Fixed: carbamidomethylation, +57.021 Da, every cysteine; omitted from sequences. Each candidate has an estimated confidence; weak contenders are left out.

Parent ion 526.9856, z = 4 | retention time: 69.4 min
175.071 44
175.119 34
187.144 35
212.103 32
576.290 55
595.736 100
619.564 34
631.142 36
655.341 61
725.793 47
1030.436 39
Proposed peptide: DSIKPNPYCDDSHCLQR (0.90)
Calculated mass: 2103.9102 Da | Cleavages seen: 5 of 16 | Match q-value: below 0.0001 | Protein match: Ubiquitin-like modifier-activating enzyme 5 (uba-5, P91430) | Neutral mass: 2103.913 Da | Residues the ladder does not order: D1-N6, P7-Y8, D10-H13, C14-Q16
Annotated peaks: y1 at 175.119, y4 at 576.290, y8 at 1030.436, y9 2+ at 595.736, y11 2+ at 725.793, b6 at 655.341, a2 at 175.071, int. PN at 212.103

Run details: Derived from Caenorhabditis elegans. The sample was digested using trypsin. Recorded with HCD fragmentation (instrument: Q Exactive HF).